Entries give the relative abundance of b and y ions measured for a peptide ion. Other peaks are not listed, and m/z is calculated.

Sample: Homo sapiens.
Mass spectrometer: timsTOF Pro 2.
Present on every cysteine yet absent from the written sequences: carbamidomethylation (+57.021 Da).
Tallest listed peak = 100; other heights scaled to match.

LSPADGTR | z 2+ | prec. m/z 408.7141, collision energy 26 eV
201.1234	42	b2
333.1881	45	y3
448.2150	69	y4
519.2521	100	y5
616.3049	71	y6
703.3369	42	y7

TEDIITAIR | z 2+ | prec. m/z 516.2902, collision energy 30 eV
231.0975	19	b2
288.2030	24	y2
346.1245	34	b3
359.2401	34	y3
459.2086	26	b4
460.2878	62	y4
573.3719	66	y5
686.4559	32	y6
801.4829	100	y7
930.5255	28	y8

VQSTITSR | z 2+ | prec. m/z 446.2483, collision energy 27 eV
228.1343	49	b2
363.1987	22	y3
476.2827	76	y4
577.3304	25	y5
664.3624	100	y6
792.4210	14	y7

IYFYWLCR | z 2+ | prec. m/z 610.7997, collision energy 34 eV
277.1547	100	b2
448.2337	62	y3
587.2864	38	b4
634.3130	73	y4
797.3763	73	y5
944.4447	74	y6
1107.5081	33	y7

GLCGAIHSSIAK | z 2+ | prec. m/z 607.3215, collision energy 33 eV
388.1649	55	b4
418.2660	78	y4
459.2020	59	b5
505.2980	50	y5
572.2861	90	b6
642.3569	56	y6
709.3450	97	b7
755.4410	90	y7
796.3770	20	b8
826.4781	66	y8
883.4091	100	b9
883.4996	54	y9
996.4931	10	b10
1043.5303	45	y10
1067.5303	55	b11